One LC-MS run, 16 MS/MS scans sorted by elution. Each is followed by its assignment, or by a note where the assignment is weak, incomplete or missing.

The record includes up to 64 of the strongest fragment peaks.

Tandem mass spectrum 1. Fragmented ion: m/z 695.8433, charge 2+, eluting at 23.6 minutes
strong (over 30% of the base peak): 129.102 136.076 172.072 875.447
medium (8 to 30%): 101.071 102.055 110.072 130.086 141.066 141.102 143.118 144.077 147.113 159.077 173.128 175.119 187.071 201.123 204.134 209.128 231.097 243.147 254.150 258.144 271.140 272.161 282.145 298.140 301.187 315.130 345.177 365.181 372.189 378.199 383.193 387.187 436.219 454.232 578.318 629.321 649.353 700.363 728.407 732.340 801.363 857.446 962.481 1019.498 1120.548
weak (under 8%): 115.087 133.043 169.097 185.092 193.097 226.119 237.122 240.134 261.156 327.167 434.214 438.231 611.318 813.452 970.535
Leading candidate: (cam)-GGVTGSPEASISGSK (70%); else other (30%)
Interpreted peaks:
  102.055 E immonium
  129.102 y1-H2O
  130.086 y1-NH3
  144.077 a2
  147.113 y1
  172.072 b2
  240.134 GVT-H2O internal
  243.147 a3
  254.150 ASI-H2O internal
  258.144 GVT internal
  271.140 b3
  272.161 ASI internal
  298.140 PEA internal
  345.177 VTGS internal
  372.189 b4
  378.199 y4
  438.231 y9++
  578.318 y6
  649.353 y7
  875.447 y9
  962.481 y10
  1019.498 y11
  1120.548 y12

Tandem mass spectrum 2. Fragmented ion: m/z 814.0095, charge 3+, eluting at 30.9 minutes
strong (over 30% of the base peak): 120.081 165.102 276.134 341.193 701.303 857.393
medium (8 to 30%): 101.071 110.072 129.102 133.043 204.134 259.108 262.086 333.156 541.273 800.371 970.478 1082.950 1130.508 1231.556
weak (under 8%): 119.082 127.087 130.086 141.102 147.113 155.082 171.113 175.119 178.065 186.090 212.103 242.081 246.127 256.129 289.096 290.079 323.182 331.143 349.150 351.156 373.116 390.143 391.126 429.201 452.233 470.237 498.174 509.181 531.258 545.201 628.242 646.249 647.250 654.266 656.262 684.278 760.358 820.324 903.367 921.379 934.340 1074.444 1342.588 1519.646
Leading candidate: FQGPTC(cam)ETC(cam)QTC(cam)LGVC(cam)AEH(cam)K (75%); else other (25%)
Interpreted peaks:
  101.071 Q immonium
  110.072 H immonium
  120.081 F immonium
  127.087 GP-CO internal
  129.102 y1-H2O
  130.086 y1-NH3
  133.043 C(cam) immonium
  147.113 y1
  155.082 GP internal
  171.113 LG internal
  256.129 GPT internal
  259.108 b2-NH3
  262.086 TC(cam) internal
  276.134 b2
  289.096 C(cam)Q internal
  290.079 C(cam)E internal
  323.182 y2-H2O
  331.143 C(cam)LG internal
  333.156 b3
  341.193 y2
  351.156 y5++
  373.116 TC(cam)E-H2O internal
  390.143 TC(cam)Q internal
  391.126 TC(cam)E internal
  429.201 y7++
  470.237 y3
  531.258 b5
  541.273 y4
  684.278 y5-NH3
  701.303 y5
  800.371 y6
  820.324 b7
  857.393 y7
  903.367 b8-H2O
  921.379 b8
  970.478 y8
  1074.444 y18-NH3++
  1082.950 y18++
  1130.508 y9
  1231.556 y10
  1342.588 y11-NH3
  1519.646 y12

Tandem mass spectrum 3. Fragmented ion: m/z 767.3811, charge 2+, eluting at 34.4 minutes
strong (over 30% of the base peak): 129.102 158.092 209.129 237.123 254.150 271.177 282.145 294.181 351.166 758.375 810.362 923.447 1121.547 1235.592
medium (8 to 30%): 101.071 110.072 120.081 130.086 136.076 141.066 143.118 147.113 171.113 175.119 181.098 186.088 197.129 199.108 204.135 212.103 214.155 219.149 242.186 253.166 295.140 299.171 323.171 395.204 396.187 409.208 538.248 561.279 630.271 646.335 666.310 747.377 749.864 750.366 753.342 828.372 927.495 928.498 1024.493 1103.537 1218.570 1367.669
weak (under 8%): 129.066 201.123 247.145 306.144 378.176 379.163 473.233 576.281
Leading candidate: (cam)-QINPTLGSQEDFK (40%); else other (60%)
Interpreted peaks:
  101.071 Q immonium
  120.081 F immonium
  129.102 y1-H2O
  130.086 y1-NH3
  143.118 LG-CO internal
  147.113 y1
  158.092 a1
  171.113 LG internal
  181.098 PT-H2O internal
  186.088 b1
  199.108 PT internal
  212.103 NP internal
  271.177 a2
  282.145 b2-NH3
  294.181 y2
  299.171 b2
  395.204 b3-H2O
  396.187 b3-NH3
  409.208 y3
  538.248 y4
  561.279 y10++
  666.310 y5
  753.342 y6
  758.375 precursor-H2O++
  810.362 y7
  923.447 y8
  1024.493 y9
  1103.537 y10-H2O
  1121.547 y10
  1218.570 y11-NH3
  1235.592 y11

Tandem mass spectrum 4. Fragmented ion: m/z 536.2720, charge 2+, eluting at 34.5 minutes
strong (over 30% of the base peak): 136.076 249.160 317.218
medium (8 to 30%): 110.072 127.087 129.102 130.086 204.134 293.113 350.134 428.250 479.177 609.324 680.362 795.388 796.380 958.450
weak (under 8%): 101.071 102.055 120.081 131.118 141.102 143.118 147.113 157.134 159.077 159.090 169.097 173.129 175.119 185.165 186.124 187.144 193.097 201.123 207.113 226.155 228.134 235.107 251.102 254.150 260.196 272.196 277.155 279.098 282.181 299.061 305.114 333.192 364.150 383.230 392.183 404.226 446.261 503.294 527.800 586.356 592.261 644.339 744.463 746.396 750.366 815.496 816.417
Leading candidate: LYDAYE(cam)LK (55%); else LYDAYELK(cam) (10%); else other (35%)
The site of the modification is ambiguous.
Interpreted peaks (best match):
  129.102 y1-H2O
  130.086 y1-NH3
  136.076 Y immonium
  147.113 y1
  207.113 AY-CO internal
  235.107 AY internal
  249.160 a2
  251.102 YD-CO internal
  260.196 y2
  277.155 b2
  279.098 YD internal
  350.134 YE(cam) internal
  392.183 b3
  428.250 y3-H2O
  446.261 y3
  609.324 y4
  680.362 y5
  795.388 y6
  958.450 y7

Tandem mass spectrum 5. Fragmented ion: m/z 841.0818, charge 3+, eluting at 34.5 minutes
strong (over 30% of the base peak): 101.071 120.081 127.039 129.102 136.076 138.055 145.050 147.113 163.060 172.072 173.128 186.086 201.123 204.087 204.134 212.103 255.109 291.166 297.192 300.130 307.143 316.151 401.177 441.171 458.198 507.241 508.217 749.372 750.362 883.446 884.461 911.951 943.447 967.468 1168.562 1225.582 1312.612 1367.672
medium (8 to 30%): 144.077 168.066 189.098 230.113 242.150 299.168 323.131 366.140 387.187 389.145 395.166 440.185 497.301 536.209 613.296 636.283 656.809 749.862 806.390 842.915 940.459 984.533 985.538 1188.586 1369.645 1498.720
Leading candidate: (cam)-GGQTGLQGPGLSVSGPQGHLESESGK (75%); else other (25%)
Interpreted peaks:
  101.071 Q immonium
  129.102 y1-H2O
  144.077 a2
  147.113 y1
  172.072 b2
  173.128 LS-CO internal
  186.086 GQ internal
  201.123 LS internal
  204.134 y2
  212.103 GPG internal
  230.113 QT internal
  242.150 LQ internal
  291.166 y3
  300.130 b3
  401.177 b4
  440.185 b5-H2O
  441.171 b5-NH3
  458.198 b5
  507.241 y5
  613.296 y12++
  636.283 y6
  656.809 y13++
  749.372 y7
  749.862 y15++
  750.362 y15++ 13C
  883.446 y18++
  911.951 y19++
  943.447 y9
  967.468 y20-NH3++
  1168.562 y11
  1225.582 y12
  1312.612 y13
  1498.720 y15

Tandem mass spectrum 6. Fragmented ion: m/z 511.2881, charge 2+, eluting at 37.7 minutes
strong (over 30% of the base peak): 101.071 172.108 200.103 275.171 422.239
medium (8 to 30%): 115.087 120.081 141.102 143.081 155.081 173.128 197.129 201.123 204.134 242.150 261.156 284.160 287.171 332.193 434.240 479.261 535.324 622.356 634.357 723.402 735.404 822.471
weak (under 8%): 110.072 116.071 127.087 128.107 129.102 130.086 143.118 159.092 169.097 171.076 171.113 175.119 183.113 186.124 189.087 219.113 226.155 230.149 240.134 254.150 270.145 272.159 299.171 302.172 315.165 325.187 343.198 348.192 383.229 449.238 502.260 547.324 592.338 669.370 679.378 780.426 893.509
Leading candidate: no reliable match

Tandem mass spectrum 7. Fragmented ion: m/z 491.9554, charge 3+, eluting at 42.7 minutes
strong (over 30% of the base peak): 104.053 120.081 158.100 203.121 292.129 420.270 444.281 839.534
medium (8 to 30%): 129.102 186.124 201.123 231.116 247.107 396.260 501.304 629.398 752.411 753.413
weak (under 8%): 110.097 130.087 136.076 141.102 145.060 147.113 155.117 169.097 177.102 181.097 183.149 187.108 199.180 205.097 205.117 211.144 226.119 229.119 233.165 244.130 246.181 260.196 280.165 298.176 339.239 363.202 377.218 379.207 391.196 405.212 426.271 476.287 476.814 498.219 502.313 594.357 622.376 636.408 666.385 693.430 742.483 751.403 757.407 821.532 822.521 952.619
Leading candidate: MVSGFIPLK(cam)PTVK (75%); else other (25%)
Interpreted peaks:
  104.053 M immonium
  120.081 F immonium
  129.102 y1-H2O
  130.087 y1-NH3
  145.060 SG internal
  147.113 y1
  169.097 VS-H2O internal
  177.102 GF-CO internal
  183.149 IP-CO internal
  187.108 VS internal
  201.123 TV internal
  203.121 a2
  205.097 GF internal
  211.144 IP internal
  226.119 VSG-H2O internal
  231.116 b2
  244.130 VSG internal
  246.181 y2
  280.165 PTV-H2O internal
  292.129 SGF internal
  298.176 PTV internal
  391.196 VSGF internal
  396.260 PLK(cam) internal
  405.212 SGFI internal
  420.270 y7++
  426.271 y4-H2O
  444.281 y4
  476.814 y8++
  594.357 PLK(cam)PT internal
  622.376 y11++
  629.398 y5
  693.430 PLK(cam)PTV internal
  742.483 y6
  821.532 y7-H2O
  839.534 y7
  952.619 y8

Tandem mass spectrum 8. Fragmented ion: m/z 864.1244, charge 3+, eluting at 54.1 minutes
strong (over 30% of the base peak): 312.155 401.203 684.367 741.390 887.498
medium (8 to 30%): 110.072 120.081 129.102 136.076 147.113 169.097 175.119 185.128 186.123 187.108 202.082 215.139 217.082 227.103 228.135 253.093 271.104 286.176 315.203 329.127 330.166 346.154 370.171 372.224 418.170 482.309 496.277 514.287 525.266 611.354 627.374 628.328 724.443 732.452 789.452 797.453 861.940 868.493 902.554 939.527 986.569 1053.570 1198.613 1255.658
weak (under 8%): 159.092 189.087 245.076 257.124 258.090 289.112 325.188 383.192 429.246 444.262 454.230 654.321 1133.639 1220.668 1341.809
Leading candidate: DTIALLC(cam)K(cam)PEPELNAAIPSANPAK (45%); else DTIALLC(cam)KPE(cam)PELNAAIPSANPAK (30%); else other (25%)
The site of the modification is ambiguous.
Interpreted peaks (best match):
  129.102 y1-H2O
  147.113 y1
  169.097 PA internal
  185.128 IA internal
  189.087 a2
  215.139 TI internal
  217.082 b2
  227.103 PE internal
  228.135 LN internal
  257.124 NAA internal
  286.176 TIA internal
  312.155 b3-H2O
  315.203 y3
  330.166 b3
  346.154 C(cam)K(cam) internal
  370.171 PSAN internal
  383.192 b4-H2O
  401.203 b4
  429.246 y4
  454.230 PELN internal
  496.277 b5-H2O
  514.287 b5
  525.266 PELNA internal
  627.374 b6
  684.367 y7
  797.453 y8
  861.940 b15++
  868.493 y9
  939.527 y10
  1053.570 y11
  1198.613 b10

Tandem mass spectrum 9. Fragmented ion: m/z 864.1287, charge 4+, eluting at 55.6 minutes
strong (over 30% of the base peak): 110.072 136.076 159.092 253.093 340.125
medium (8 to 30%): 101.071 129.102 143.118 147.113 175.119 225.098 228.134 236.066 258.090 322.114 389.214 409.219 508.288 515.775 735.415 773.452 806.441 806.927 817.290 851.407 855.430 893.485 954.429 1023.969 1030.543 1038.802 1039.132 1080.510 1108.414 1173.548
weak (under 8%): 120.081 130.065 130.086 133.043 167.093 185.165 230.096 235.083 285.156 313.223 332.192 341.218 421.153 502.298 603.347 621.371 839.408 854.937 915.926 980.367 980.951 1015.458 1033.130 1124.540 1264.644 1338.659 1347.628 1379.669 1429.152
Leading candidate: DHSPC(cam)YGYQWLSEEH(cam)QDAYHSANLVFSR (65%); else other (35%)
Interpreted peaks:
  101.071 Q immonium
  110.072 H immonium
  120.081 F immonium
  133.043 C(cam) immonium
  136.076 Y immonium
  159.092 W immonium
  175.119 y1
  225.098 a2
  228.134 NL internal
  230.096 PC(cam)-CO internal
  235.083 b2-H2O
  253.093 b2
  258.090 PC(cam) internal
  322.114 b3-H2O
  340.125 b3
  409.219 y3
  421.153 PC(cam)Y internal
  508.288 y4
  515.775 y9++
  621.371 y5
  735.415 y6
  817.290 b7
  851.407 y14++
  893.485 y8
  915.926 y15++
  1015.458 y17-NH3++
  1023.969 y17++
  1030.543 y9
  1038.802 y25+++
  1039.132 y25+++ 13C
  1080.510 y18++
  1108.414 b9
  1173.548 y19++
  1264.644 y11
  1347.628 y22++
  1379.669 y12
  1429.152 y23++

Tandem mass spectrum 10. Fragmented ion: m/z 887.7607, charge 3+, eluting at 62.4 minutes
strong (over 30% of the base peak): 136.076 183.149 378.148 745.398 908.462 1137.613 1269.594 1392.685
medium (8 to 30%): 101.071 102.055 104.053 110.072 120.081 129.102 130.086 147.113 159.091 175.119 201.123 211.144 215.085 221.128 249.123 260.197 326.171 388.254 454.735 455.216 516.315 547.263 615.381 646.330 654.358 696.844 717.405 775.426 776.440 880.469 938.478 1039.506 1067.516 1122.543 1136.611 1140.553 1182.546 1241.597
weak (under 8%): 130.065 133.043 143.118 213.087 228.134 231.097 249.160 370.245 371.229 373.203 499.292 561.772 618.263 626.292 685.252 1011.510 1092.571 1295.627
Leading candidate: RGFE(cam)VVYMTEPIDEYC(cam)VQQLK (60%); else (cam)-RGFEVVYMTEPIDEYC(cam)VQQLK (10%); else other (30%)
The site of the modification is ambiguous.
Interpreted peaks (best match):
  101.071 Q immonium
  102.055 E immonium
  104.053 M immonium
  120.081 F immonium
  129.102 y1-H2O
  130.086 y1-NH3
  133.043 C(cam) immonium
  136.076 Y immonium
  147.113 y1
  183.149 PI-CO internal
  211.144 PI internal
  213.087 TE-H2O internal
  228.134 VQ internal
  231.097 TE internal
  260.197 y2
  326.171 PID internal
  370.245 y3-H2O
  371.229 y3-NH3
  373.203 b6++
  388.254 y3
  454.735 b7++
  455.216 EPID internal
  499.292 y4-NH3
  516.315 y4
  547.263 b4
  561.772 b9-H2O++
  615.381 y5
  626.292 b10-H2O++
  646.330 b5
  696.844 y11++
  717.405 a6
  745.398 b6
  880.469 a7
  908.462 b7
  938.478 y7
  1011.510 a8
  1039.506 b8
  1067.516 y8
  1122.543 b9-H2O
  1140.553 b9
  1182.546 y9
  1241.597 a10
  1269.594 b10
  1295.627 y10
  1392.685 y11

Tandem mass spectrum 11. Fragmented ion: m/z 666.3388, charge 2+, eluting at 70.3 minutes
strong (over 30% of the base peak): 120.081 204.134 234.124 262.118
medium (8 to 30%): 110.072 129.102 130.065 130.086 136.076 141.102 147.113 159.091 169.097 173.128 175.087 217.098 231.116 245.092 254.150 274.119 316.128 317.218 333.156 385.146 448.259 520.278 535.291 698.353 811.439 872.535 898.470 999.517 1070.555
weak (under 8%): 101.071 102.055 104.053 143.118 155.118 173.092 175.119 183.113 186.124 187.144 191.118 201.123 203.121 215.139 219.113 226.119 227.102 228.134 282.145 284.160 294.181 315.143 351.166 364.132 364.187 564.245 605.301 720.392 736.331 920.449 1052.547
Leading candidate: NFATSLYSM(cam)IK (30%); else NFATSLYSMIK(cam) (25%); else other (45%)
The site of the modification is ambiguous.
Interpreted peaks (best match):
  104.053 M immonium
  120.081 F immonium
  129.102 y1-H2O
  130.086 y1-NH3
  136.076 Y immonium
  147.113 y1
  173.092 AT internal
  173.128 SL-CO internal
  183.113 SL-H2O internal
  191.118 FA-CO internal
  201.123 SL internal
  219.113 FA internal
  234.124 a2
  245.092 b2-NH3
  262.118 b2
  315.143 b3-H2O
  316.128 b3-NH3
  333.156 b3
  364.187 SLY internal
  448.259 y3
  535.291 y4
  698.353 y5
  811.439 y6
  898.470 y7
  999.517 y8
  1052.547 y9-H2O
  1070.555 y9

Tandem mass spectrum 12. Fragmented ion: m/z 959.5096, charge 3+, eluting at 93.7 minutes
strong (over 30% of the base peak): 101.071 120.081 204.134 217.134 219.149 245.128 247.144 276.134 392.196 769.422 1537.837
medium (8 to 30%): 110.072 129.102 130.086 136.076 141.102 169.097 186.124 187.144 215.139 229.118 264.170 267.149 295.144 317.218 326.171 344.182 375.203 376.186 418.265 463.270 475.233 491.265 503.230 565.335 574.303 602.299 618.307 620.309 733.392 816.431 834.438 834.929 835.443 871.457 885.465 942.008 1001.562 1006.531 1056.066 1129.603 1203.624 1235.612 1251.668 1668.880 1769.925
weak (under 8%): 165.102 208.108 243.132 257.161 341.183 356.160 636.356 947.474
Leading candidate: unassigned

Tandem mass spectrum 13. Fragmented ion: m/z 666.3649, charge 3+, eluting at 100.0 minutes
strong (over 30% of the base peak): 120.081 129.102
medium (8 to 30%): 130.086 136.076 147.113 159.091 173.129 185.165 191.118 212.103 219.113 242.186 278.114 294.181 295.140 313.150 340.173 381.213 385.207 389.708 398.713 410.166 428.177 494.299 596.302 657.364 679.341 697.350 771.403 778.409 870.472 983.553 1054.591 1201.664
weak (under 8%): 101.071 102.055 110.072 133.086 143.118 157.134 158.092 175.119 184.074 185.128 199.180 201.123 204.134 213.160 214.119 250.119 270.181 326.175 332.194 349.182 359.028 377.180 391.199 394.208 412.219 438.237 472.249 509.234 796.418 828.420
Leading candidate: (cam)-VLDPNTVFALVNYISFK (55%); else VLD(cam)PNTVFALVNYISFK (15%); else other (30%)
The site of the modification is ambiguous.
Interpreted peaks (best match):
  120.081 F immonium
  129.102 a1
  130.086 y1-NH3
  136.076 Y immonium
  147.113 y1
  157.134 AL-CO internal
  173.129 TV-CO internal
  185.128 AL internal
  185.165 LV-CO internal
  191.118 FA-CO internal
  201.123 TV internal
  212.103 PN internal
  213.160 LV internal
  214.119 VN internal
  219.113 FA internal
  242.186 a2
  250.119 NY-CO internal
  270.181 b2
  278.114 NY internal
  294.181 y2
  295.140 PNT-H2O internal
  313.150 PNT internal
  332.194 FAL internal
  377.180 VNY internal
  381.213 y3
  385.207 b3
  391.199 NYI internal
  412.219 PNTV internal
  428.177 DPNT internal
  494.299 y4
  596.302 b5
  657.364 y5
  679.341 b6-H2O
  697.350 b6
  771.403 y6
  778.409 b7-H2O
  796.418 b7
  870.472 y7
  983.553 y8
  1054.591 y9
  1201.664 y10

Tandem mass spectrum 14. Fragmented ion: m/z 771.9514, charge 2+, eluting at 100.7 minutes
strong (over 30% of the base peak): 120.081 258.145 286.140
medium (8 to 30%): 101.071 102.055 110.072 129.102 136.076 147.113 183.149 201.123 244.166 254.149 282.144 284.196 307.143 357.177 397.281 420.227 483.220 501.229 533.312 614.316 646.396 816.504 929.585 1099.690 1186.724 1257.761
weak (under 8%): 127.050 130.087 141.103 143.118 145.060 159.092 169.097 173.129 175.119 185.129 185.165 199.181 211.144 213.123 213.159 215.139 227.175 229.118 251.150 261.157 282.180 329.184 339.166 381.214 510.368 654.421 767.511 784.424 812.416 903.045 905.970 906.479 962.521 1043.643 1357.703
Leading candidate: (cam)-DIASGLIGLLLIC(cam)K (60%); else D(cam)IASGLIGLLLIC(cam)K (15%); else other (25%)
The site of the modification is ambiguous.
Interpreted peaks (best match):
  129.102 y1-H2O
  130.087 y1-NH3
  145.060 a1
  147.113 y1
  185.129 IA internal
  199.181 LI-CO internal
  227.175 LI internal
  258.145 a2
  284.196 GLI internal
  286.140 b2
  307.143 y2
  329.184 a3
  339.166 b3-H2O
  357.177 b3
  397.281 LIGL internal
  420.227 y3
  483.220 b5-H2O
  501.229 b5
  533.312 y4
  614.316 b6
  646.396 y5
  784.424 b8
  816.504 y7
  929.585 y8
  1099.690 y10
  1186.724 y11
  1257.761 y12

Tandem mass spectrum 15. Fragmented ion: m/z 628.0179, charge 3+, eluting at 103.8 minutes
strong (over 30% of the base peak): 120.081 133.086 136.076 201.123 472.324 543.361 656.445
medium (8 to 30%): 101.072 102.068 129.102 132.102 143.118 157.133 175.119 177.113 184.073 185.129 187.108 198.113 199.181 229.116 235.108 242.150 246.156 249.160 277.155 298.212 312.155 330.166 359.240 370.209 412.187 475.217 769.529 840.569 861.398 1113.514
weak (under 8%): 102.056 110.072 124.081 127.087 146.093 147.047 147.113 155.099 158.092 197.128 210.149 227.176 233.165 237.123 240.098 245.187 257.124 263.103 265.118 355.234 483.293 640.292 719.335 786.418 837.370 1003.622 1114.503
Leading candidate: LYN(deam)VEATSYALLALLAR (90%)
Mods: deamidation on N3
Mass error: +3.8 ppm
Interpreted peaks:
  102.056 E immonium
  136.076 Y immonium
  157.133 AL-CO internal
  158.092 y1-NH3
  175.119 y1
  185.129 AL internal
  199.181 LL-CO internal
  201.123 VE-CO internal
  227.176 LL internal
  229.116 VE internal
  235.108 YA internal
  246.156 y2
  249.160 a2
  277.155 b2
  298.212 ALL internal
  359.240 y3
  472.324 y4
  543.361 y5
  656.445 y6
  769.529 y7
  840.569 y8
  861.398 b8-H2O
  1003.622 y9
  1113.514 b10

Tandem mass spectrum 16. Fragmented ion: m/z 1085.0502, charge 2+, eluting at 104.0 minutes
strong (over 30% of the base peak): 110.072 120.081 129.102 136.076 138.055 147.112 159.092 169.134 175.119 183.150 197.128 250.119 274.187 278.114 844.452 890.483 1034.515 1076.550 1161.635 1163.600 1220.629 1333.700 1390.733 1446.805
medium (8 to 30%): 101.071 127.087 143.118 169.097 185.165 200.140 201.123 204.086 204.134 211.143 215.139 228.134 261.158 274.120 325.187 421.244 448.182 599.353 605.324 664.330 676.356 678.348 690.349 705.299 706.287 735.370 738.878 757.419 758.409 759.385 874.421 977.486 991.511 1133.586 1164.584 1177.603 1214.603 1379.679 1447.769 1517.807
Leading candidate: (cam)-GYTSWAIGLSVADLAESIMK (30%); else other (70%)
Interpreted peaks:
  129.102 y1-H2O
  136.076 Y immonium
  147.112 y1
  159.092 W immonium
  250.119 a2
  278.114 b2
  448.182 b4-H2O
  678.348 y6
  705.299 b6-H2O
  977.486 y9
  1076.550 y10
  1163.600 y11
  1333.700 y13
  1446.805 y14
  1517.807 y15

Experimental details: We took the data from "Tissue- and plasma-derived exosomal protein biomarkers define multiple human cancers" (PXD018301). Species listed for the study: Homo sapiens and Mus musculus. Exosomes from conditioned media were isolated by sequential centrifugation and 100,000 xg ultracentrifugation; proteins were reduced, alkylated, and digested with LysC/trypsin, desalted on C18, and analysed by nano-LC-MS/MS on Q Exactive instruments. The sample: strain: 4T1 (breast cancer cell line); material: exosomes from cell culture supernatant; extract: sequential ultracentrifugation, tryptic digest. The digest was prepared with trypsin. MS2 fragmentation method: HCD.